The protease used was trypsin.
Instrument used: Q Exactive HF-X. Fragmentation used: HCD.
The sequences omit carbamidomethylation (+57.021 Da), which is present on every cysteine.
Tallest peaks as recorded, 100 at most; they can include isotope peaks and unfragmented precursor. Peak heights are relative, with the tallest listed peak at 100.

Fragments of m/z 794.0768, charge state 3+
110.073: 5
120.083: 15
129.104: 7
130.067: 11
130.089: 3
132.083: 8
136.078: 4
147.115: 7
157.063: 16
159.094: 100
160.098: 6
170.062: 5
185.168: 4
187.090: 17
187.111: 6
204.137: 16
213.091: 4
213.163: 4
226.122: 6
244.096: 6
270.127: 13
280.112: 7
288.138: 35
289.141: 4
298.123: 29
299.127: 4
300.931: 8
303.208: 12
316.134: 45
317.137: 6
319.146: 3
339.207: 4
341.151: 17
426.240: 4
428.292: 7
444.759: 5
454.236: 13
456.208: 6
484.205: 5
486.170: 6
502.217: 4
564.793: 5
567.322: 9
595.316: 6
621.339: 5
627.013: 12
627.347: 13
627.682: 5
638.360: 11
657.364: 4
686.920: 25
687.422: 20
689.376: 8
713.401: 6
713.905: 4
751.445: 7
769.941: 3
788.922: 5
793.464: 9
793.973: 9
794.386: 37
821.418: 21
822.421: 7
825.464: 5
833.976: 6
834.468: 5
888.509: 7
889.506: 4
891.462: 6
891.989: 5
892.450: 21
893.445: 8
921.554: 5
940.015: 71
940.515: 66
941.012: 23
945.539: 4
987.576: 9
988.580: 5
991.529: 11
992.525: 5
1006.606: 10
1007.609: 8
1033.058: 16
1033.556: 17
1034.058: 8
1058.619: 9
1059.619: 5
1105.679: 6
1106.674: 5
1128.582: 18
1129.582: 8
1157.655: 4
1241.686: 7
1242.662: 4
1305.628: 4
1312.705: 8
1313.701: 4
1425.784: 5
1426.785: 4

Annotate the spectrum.
  110.073 immonium H
  129.104 y1-H2O+
  130.089 y1-NH3+
  136.078 immonium Y
  147.115 y1+
  159.094 immonium W
  160.098 immonium W isotope
  187.111 y2-NH3+
  204.137 y2+
  213.091 PD internal
  244.096 DQ internal
  288.138 a2+
  289.141 a2+ isotope
  298.123 b2-H2O+
  299.127 b2-H2O+ isotope
  303.208 y3+
  316.134 b2+
  317.137 b2+ isotope
  341.151 PDQ internal
  454.236 PDQI internal
  484.205 b3-H2O+
  502.217 b3+
  564.793 y10++
  567.322 PDQIL internal
  595.316 y5+
  621.339 y11++
  627.013 y17+++
  627.347 y17+++ isotope
  627.682 y17+++ 2nd isotope
  638.360 PDQILA internal
  713.401 y13++
  713.905 y13++ isotope
  769.941 y14++
  821.418 y7+
  822.421 y7+ isotope
  825.464 y15-NH3++
  833.976 y15++
  892.450 y8+
  893.445 y8+ isotope
  940.015 y17++
  940.515 y17++ isotope
  941.012 y17++ 2nd isotope
  991.529 y9+
  992.525 y9+ isotope
  1033.058 y18++
  1033.556 y18++ isotope
  1034.058 y18++ 2nd isotope
  1128.582 y10+
  1129.582 y10+ isotope
  1241.686 y11+
  1312.705 y12+
  1313.701 y12+ isotope
  1425.784 y13+
  1426.785 y13+ isotope

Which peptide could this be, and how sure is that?
EWWPDQILALHVAPEYEVGK [90%]